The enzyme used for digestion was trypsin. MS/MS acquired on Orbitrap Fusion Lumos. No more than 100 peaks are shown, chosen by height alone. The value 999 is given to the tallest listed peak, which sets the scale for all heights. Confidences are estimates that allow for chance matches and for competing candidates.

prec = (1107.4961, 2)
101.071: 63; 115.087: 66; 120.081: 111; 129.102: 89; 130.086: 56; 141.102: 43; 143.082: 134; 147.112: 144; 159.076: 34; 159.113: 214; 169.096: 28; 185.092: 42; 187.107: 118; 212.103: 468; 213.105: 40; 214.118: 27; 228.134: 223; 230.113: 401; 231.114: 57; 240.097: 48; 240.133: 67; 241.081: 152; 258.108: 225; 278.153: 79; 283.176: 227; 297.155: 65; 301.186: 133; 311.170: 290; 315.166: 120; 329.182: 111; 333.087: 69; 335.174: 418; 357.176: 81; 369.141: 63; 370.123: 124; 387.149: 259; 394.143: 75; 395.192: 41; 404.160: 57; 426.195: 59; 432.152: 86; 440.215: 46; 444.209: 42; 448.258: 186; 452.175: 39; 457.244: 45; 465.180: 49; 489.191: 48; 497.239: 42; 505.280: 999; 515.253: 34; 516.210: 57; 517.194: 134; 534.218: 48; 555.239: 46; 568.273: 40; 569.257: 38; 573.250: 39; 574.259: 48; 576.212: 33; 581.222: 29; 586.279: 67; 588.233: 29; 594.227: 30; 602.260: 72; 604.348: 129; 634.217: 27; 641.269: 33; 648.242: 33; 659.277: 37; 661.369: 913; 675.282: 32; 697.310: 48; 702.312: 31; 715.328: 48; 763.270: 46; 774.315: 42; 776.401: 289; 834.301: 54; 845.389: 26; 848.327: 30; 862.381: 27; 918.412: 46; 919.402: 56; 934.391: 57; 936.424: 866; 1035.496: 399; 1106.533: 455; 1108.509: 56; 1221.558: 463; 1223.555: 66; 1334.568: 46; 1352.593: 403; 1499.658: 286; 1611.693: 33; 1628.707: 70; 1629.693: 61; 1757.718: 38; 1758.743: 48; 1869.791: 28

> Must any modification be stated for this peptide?
Yes. Mods: carbamidomethylation on C13.

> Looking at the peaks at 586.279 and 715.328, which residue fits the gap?
Difference 129.049, in line with glutamate (E) (residue mass 129.043).

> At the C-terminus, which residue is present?
Lysine, i.e. K.

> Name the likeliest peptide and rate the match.
* AASVQEEFMDAVC[Carbamidomethyl]DGVGLGMK: high

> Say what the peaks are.
147.11 = y1; 278.15 = y2; 335.17 = y3; 448.26 = y4; 505.28 = y5; 604.35 = y6; 661.37 = y7; 776.40 = y8; 936.42 = y9; 1035.50 = y10; 1221.56 = y12; 1352.59 = y13; 1499.66 = y14; 1628.71 = y15; 143.08 = b2; 230.11 = b3; 329.18 = b4; 457.24 = b5; 586.28 = b6; 715.33 = b7; 129.10 = y1-H2O; 130.09 = y1-NH3; 918.41 = y9-H2O; 919.40 = y9-NH3; 1611.69 = y15-NH3; 212.10 = b3-H2O; 311.17 = b4-H2O; 440.22 = b5-NH3; 568.27 = b6-H2O; 569.26 = b6-NH3; 697.31 = b7-H2O; 115.09 = a2; 301.19 = a4; 159.08 = internal AS; 159.11 = internal SV-CO; 169.10 = internal SV-H2O; 187.11 = internal SV; 214.12 = internal GVG; 228.13 = internal VQ; 240.10 = internal QE-H2O; 258.11 = internal QE; 297.16 = internal SVQ-H2O; 315.17 = internal SVQ; 333.09 = internal C[Carbamidomethyl]DG; 357.18 = internal VQE; 369.14 = internal QEE-H2O; 387.15 = internal QEE; 394.14 = internal FMD; 432.15 = internal VC[Carbamidomethyl]DG; 444.21 = internal SVQE; 465.18 = internal FMDA; 534.22 = internal QEEF; 101.07 = imm Q; 120.08 = imm F; 213.11 = b3-H2O 13C; 231.11 = b3 13C

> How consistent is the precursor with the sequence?
We calculate m/z 1107.4974, so the error is -1.2 ppm.

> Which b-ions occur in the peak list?
b2, b3, b4, b5, b6 and b7.

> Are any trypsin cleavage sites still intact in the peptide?
It has none.